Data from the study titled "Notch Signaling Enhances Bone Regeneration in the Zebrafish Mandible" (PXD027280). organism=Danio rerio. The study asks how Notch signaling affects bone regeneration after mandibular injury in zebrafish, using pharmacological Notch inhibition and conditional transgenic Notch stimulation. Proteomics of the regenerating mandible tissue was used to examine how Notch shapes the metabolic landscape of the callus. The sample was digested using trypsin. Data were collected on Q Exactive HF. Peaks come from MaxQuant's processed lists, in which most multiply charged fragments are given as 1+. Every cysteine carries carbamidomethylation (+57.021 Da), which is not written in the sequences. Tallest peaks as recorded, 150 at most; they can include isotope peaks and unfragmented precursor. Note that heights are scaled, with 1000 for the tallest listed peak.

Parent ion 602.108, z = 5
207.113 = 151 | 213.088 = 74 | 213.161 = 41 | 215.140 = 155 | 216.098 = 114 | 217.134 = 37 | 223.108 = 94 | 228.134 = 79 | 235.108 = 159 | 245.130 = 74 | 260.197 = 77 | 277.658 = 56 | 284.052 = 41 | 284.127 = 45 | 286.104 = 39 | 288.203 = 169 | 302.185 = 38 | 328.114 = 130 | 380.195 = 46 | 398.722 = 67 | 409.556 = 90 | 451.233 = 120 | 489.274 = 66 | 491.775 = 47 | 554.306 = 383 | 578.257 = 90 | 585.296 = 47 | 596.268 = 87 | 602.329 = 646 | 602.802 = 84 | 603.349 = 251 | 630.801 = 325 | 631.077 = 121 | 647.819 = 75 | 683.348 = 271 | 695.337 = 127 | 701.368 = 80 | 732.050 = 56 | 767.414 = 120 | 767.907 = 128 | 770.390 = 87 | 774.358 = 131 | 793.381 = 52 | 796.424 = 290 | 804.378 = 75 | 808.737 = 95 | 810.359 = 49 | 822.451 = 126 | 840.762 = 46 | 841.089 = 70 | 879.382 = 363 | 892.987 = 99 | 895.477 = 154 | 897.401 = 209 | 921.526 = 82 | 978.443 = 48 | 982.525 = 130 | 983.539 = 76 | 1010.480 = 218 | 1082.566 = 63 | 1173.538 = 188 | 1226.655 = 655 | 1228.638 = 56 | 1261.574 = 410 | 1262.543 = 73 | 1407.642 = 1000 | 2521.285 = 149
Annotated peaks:
* 277.658 = y_4^2
* 288.203 = y_2
* 328.114 = internal PDD
* 380.195 = internal LEH
* 398.722 = y_6^2
* 409.556 = y_10^3
* 491.775 = y_8^2
* 554.306 = y_4
* 683.348 = y_5
* 767.414 = y_13^2
* 840.762 = y_21^3
* 841.089 = y_21^3 isotope
* 982.525 = y_8
* 1226.655 = y_10
Proposed sequence: SAITNPDDFYVHLHGLPFSVLEHEIR, high
PTMs: none | Formula: C138H204N36O40 | Bond coverage: 8 of 25 | Protein's organism: Danio rerio